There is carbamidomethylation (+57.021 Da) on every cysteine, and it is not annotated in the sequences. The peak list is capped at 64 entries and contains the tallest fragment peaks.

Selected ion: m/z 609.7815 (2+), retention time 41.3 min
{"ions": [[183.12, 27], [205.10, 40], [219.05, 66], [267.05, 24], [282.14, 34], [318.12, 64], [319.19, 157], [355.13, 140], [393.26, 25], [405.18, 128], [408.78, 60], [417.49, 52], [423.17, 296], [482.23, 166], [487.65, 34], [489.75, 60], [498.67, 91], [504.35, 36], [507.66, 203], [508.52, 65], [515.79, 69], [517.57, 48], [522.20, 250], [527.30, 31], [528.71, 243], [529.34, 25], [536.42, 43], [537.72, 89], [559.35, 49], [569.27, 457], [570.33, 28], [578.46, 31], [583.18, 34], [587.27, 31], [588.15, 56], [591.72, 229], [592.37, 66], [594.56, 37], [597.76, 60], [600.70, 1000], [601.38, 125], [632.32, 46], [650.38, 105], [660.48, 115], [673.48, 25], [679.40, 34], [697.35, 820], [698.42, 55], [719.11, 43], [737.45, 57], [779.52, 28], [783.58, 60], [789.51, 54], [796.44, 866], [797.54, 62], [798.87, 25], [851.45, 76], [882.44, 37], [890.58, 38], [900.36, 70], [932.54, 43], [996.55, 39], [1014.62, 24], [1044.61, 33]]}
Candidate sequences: {"FGW[Dioxidation]VQSYGSR": "probable"}
PTMs: dioxidation on W3
Elemental formula: C55H75N15O17
Monoisotopic mass: 1217.5465 Da
Error: +1.6 ppm
Explained intensity: 67%
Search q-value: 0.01
Protein: 5-methyltetrahydropteroyltriglutamate--homocysteine methyltransferase (metE, A6QE38)
Species: Staphylococcus aureus
Order not shown by the fragments: F1-G2, G8-R10
Identified fragments:
m/z 205.10: b2+
m/z 319.19: y3+
m/z 405.18: b3-H2O+
m/z 423.17: b3+
m/z 482.23: y4+
m/z 498.67: y8-H2O++
m/z 504.35: b4-H2O+
m/z 507.66: y8++
m/z 522.20: b4+
m/z 569.27: y5+
m/z 570.33: y5+ isotope
m/z 600.70: precursor-H2O++
m/z 632.32: b5-H2O+
m/z 650.38: b5+
m/z 679.40: y6-H2O+
m/z 697.35: y6+
m/z 698.42: y6+ isotope
m/z 737.45: b6+
m/z 796.44: y7+
m/z 797.54: y7+ isotope
m/z 882.44: b7-H2O+
m/z 900.36: b7+
m/z 996.55: y8-H2O+
m/z 1014.62: y8+

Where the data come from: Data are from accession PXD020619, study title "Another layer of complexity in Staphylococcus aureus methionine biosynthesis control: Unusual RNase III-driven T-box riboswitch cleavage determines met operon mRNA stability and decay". The sample material stems from Staphylococcus aureus subsp. aureus str. Newman. Sample conditions: strain: Newman; material: cells; medium: chemically defined medium without methionine; treatment: methionine addition after methionine deprivation; dose: 10 mM methionine; time: 60 min after methionine addition; method: Orbitrap Elite, label-free. Proteolysis was carried out with trypsin. Note that fragmentation was by CID. Fragment tolerance: 0.5 m/z.